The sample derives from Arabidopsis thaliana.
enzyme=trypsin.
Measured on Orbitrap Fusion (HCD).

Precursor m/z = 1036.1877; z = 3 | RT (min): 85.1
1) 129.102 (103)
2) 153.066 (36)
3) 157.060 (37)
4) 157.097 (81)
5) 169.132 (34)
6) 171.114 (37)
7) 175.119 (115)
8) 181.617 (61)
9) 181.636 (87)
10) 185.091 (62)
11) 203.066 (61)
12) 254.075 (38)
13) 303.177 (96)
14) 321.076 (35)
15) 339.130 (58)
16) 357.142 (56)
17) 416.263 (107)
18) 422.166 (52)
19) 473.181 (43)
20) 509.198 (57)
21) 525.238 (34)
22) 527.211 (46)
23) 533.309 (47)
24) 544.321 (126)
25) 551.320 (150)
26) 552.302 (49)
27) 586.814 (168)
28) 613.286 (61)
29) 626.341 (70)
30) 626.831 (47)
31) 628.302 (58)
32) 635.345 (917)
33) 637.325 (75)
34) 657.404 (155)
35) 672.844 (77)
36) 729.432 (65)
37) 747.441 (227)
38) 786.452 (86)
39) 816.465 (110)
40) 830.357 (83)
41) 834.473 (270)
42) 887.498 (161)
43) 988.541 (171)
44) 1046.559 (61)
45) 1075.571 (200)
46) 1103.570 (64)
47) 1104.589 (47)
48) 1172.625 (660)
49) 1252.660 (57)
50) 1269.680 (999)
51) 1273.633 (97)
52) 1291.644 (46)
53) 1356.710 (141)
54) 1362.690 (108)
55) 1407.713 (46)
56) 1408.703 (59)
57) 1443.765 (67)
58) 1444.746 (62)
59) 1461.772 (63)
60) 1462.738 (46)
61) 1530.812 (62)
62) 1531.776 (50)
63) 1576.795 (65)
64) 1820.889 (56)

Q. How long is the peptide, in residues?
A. Residues: 30.

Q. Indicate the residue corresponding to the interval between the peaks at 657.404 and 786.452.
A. Peak-to-peak difference 129.048; matches glutamate (E), residue mass 129.043.

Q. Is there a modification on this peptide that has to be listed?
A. Yes, this peptide has cyclisation to pyroglutamate on the N-terminus.

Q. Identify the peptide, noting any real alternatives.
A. (pyro)-QLKPTPVSPDGSTAVDSSSPPSTTELQIQR (99%)

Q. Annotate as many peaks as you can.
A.
175.119 y1+
303.177 y2+
416.263 y3+
544.321 y4+
657.404 y5+
786.452 y6+
887.498 y7+
988.541 y8+
1075.571 y9+
1172.625 y10+
586.814 y10++
1269.680 y11+
635.345 y11++
1356.710 y12+
1443.765 y13+
551.320 b5+
747.441 b7+
834.473 b8+
1046.559 b10+
1103.570 b11+
1291.644 b13+
1362.690 b14+
1461.772 b15+
1576.795 b16+
1252.660 y11-NH3+
626.341 y11-H2O++
626.831 y11-NH3++
533.309 b5-H2O+
729.432 b7-H2O+
816.465 b8-H2O+
1273.633 b13-H2O+
637.325 b13-H2O++
672.844 b14-H2O++
1444.746 b15-NH3+
157.097 internal-SP-CO
171.114 internal-AV
185.091 internal-SP
203.066 internal-DS
357.142 internal-SPDG
613.286 internal-PPSTTE

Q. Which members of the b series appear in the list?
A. b5, b7, b8, b10, b11, b13, b14, b15 and b16.